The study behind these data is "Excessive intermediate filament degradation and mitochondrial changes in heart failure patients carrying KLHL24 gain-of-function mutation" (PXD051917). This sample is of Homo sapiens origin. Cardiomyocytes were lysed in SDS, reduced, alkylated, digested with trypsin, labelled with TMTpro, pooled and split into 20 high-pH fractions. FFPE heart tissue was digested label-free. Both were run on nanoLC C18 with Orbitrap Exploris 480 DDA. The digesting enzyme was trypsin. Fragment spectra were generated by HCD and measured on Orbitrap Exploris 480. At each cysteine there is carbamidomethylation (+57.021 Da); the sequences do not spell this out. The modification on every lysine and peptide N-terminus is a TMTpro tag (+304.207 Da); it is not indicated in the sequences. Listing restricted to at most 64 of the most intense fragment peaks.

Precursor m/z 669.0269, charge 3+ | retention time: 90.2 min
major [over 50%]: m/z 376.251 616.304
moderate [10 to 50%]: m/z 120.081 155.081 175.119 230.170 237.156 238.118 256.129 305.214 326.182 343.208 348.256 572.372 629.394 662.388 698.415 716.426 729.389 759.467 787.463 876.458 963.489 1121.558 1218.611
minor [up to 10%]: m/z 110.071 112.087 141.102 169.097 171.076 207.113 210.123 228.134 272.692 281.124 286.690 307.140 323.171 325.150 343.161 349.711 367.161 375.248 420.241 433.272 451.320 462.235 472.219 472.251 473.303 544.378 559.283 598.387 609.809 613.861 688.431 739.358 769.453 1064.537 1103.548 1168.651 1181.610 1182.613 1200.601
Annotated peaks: 175.119 -> y1 +R; 343.208 -> y3 +PA; 472.251 -> y4 +E; 559.283 -> y5 +S; 616.304 -> y6 +G; 729.389 -> y7 +L; 876.458 -> y8 +F; 963.489 -> y9 +S; 1064.537 -> y10 +T; 1121.558 -> y11 +G; 1218.611 -> y12 +P; 609.809 -> y12++; 376.251 -> b1 +A; 473.303 -> b2 +P; 572.372 -> b3 +V; 629.394 -> b4 +G; 716.426 -> b5 +S; 787.463 -> b6 +A; 326.182 -> y3-NH3; 1103.548 -> y11-H2O; 1200.601 -> y12-H2O; 698.415 -> b5-H2O; 769.453 -> b6-H2O; 348.256 -> a1; 544.378 -> a3; 688.431 -> a5; 759.467 -> a6; 141.102 -> internal AP-CO; 155.081 -> internal PG; 169.097 -> internal AP; 238.118 -> internal SAP-H2O; 256.129 -> internal SAP; 343.161 -> internal PGTS; 112.087 -> immonium R-NH3; 120.081 -> immonium F; 305.214 -> tag ion
Top hit: APVGSAPGTSFLGSEPAR
Confidence in the match: secure
Monoisotopic mass: 2004.0601 Da; Matched intensity: 79%; Bond coverage: 16 of 17; Species: Homo sapiens; Precursor neutral mass: 2004.059 Da; Residues the ladder does not order: P16-A17